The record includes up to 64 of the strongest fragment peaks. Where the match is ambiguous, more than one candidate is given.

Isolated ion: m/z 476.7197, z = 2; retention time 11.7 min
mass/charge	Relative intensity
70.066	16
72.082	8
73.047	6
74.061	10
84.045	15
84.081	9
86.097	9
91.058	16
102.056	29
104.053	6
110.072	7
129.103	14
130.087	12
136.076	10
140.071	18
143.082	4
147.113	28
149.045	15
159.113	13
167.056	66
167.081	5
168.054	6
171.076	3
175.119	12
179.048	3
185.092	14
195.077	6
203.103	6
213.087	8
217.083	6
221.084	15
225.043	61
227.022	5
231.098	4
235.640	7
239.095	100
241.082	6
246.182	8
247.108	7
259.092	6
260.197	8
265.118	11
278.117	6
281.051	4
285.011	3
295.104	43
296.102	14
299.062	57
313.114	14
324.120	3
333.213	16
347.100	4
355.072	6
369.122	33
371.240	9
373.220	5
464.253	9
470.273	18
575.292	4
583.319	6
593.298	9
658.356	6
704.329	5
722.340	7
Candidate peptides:
  ETEEMSVK, very high, 99%
PTMs: none
Monoisotopic mass: 951.4219 Da
Mass error: +3.1 ppm
Share of listed intensity explained: 23%
Cleavages seen: 6 of 7
Ions assigned:
102.056 a1
147.113 y1
333.213 y3
84.045 imm E-H2O
129.103 y1-H2O
130.087 y1-NH3
74.061 imm T
84.081 imm K-NH3
464.253 y4
593.298 y5
72.082 imm V
246.182 y2
213.087 b2-H2O
722.340 y6
203.103 a2
104.053 imm M
704.329 y6-H2O
575.292 y5-H2O
231.098 b2

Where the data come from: Digestion of the proteins employed trypsin. Fragmentation type: HCD.